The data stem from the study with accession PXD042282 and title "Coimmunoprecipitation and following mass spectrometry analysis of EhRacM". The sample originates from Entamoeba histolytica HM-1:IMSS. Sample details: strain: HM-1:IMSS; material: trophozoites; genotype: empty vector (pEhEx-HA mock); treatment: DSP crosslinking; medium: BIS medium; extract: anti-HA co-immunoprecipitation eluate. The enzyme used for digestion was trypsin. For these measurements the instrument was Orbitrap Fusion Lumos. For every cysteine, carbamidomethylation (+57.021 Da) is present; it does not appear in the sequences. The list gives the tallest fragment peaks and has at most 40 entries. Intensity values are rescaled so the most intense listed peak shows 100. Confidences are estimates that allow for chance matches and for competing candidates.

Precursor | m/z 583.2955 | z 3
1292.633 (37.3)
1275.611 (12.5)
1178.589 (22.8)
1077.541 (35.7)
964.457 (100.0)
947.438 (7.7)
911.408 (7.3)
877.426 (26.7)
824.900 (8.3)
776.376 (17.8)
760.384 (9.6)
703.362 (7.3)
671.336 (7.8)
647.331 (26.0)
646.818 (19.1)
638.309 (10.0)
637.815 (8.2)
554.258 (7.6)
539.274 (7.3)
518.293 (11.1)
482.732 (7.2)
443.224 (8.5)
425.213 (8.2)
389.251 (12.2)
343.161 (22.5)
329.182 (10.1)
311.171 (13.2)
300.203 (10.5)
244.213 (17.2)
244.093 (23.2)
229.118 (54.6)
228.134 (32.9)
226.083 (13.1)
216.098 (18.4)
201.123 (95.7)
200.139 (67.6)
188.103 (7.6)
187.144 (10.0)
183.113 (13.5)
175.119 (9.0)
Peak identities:
| m/z | ion |
|---|---|
| 188.10 | internal NT-CO |
| 200.14 | internal NI-CO |
| 201.12 | a2 |
| 216.10 | internal NT |
| 226.08 | internal EN-H2O |
| 228.13 | internal NI |
| 229.12 | b2 |
| 244.09 | internal EN |
| 311.17 | internal INT-H2O |
| 329.18 | internal INT |
| 343.16 | b3 |
| 389.25 | y3 |
| 443.22 | internal NINT |
| 482.73 | y8++ |
| 518.29 | y4 |
| 539.27 | y9++ |
| 637.82 | y11-H2O++ |
| 638.31 | y11-NH3++ |
| 646.82 | y11++ |
| 647.33 | y5 |
| 671.34 | b6 |
| 703.36 | y12++ |
| 760.38 | y13++ |
| 776.38 | y6 |
| 824.90 | y14++ |
| 877.43 | y7 |
| 947.44 | y8-NH3 |
| 964.46 | y8 |
| 1077.54 | y9 |
| 1178.59 | y10 |
| 1275.61 | y11-NH3 |
| 1292.63 | y11 |
Likeliest peptide: VENINTLSTEEENKK
Probability correct: 99%
Modifications: none
Elemental formula: C72H122N20O30
Monoisotopic mass: 1746.8636 Da
Intensity explained: 90%
Bonds covered: 12 of 14
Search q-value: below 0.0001
Residues whose order the peaks leave open: N13-K15